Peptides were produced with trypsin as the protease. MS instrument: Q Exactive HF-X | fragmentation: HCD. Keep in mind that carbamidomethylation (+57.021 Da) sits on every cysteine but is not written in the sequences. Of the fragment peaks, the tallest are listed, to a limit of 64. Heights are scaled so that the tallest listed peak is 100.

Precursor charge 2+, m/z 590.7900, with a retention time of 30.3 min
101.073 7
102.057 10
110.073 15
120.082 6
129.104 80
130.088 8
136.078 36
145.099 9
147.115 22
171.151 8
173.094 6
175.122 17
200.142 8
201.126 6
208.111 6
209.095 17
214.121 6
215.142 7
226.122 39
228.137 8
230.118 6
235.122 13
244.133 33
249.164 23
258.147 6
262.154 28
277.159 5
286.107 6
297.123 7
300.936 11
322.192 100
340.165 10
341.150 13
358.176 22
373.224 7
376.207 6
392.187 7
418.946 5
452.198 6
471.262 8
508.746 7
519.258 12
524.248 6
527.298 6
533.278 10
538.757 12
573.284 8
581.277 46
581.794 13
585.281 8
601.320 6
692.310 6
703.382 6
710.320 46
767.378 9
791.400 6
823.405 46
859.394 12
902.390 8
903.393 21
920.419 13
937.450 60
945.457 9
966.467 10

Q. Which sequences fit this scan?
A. DKNLEGSDFR
Certainty: 99%

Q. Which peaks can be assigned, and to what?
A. 175.122 y1; 322.192 y2; 524.248 y4; 581.277 y5; 710.320 y6; 823.405 y7; 937.450 y8; 533.278 y9²⁺; 244.133 b2; 358.176 b3; 471.262 b4; 859.394 b8; 692.310 y6-H2O; 920.419 y8-NH3; 226.122 b2-H2O; 340.165 b3-H2O; 341.150 b3-NH3; 581.794 precursor-H2O²⁺; 200.142 int. NL-CO; 228.137 int. NL; 102.057 E immonium; 120.082 F immonium

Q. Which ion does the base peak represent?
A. The m/z 322.192 peak is y2, meaning the last 2 residues (FR), charge 1+.

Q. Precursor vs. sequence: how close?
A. Taking 590.7833 as the calculated m/z, the error equals +11.4 ppm.